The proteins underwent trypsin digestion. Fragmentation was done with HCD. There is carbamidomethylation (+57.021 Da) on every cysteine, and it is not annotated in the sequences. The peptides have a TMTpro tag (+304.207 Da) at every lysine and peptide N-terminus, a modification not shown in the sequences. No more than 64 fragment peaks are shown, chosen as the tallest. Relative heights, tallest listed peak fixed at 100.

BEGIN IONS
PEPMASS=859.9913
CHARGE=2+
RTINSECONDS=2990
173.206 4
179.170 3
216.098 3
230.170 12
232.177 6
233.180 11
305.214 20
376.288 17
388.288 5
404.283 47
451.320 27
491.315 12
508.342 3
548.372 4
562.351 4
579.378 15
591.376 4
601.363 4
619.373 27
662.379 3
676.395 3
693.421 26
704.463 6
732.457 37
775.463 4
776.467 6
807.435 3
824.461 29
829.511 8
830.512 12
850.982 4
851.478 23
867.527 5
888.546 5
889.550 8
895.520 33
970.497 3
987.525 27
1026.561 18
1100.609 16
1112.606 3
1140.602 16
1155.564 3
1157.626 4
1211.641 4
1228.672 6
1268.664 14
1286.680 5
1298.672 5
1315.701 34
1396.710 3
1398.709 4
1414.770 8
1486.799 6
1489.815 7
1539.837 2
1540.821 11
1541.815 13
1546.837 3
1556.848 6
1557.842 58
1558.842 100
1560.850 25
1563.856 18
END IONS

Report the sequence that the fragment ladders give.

At charge 2+, a precursor m/z of 859.9913 gives a neutral mass of 1717.968 Da.

Beginning at water plus a proton (19.018), read the y ions from the C-terminus:
y1 451.320: +432.302 = K(+304.21)
y2 579.378: +128.058 = Q
y3 693.421: +114.043 = N
y4 824.461: +131.040 = M
y5 987.525: +163.064 = Y
y6 1100.609: +113.084 = L/I
y7 1228.672: +128.063 = Q
y8 1315.701: +87.029 = S
Going from the last y ion to the whole peptide (MH+): 403.27 = V with the terminal +304.21

b ladder as read from the N-terminus, with a proton (1.007) as the base:
b1 404.283: +403.276 = V with the terminal +304.21
b2 491.315: +87.032 = S
b3 619.373: +128.058 = Q
b4 732.457: +113.084 = L/I
b5 895.520: +163.063 = Y
b6 1026.561: +131.041 = M
b7 1140.602: +114.041 = N
b8 1268.664: +128.062 = Q
Going from the last b ion to the whole peptide (MH+ minus water): 432.30 = K(+304.21)

The assignment is VSQLYMNQK, and calculation gives its mass as 1717.968 Da. The ladders do not distinguish L from I.

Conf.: 99%
Ion assignments:
  216.098 internal SQ
  305.214 whole tag
  376.288 a1+
  404.283 b1+
  451.320 y1+
  491.315 b2+
  562.351 y2-NH3+
  579.378 y2+
  591.376 a3+
  601.363 b3-H2O+
  619.373 b3+
  676.395 y3-NH3+
  693.421 y3+
  704.463 a4+
  732.457 b4+
  807.435 y4-NH3+
  824.461 y4+
  850.982 p-H2O++
  851.478 p-NH3++
  867.527 a5+
  895.520 b5+
  970.497 y5-NH3+
  987.525 y5+
  1026.561 b6+
  1100.609 y6+
  1112.606 a7+
  1140.602 b7+
  1211.641 y7-NH3+
  1228.672 y7+
  1268.664 b8+
  1298.672 y8-NH3+
  1315.701 y8+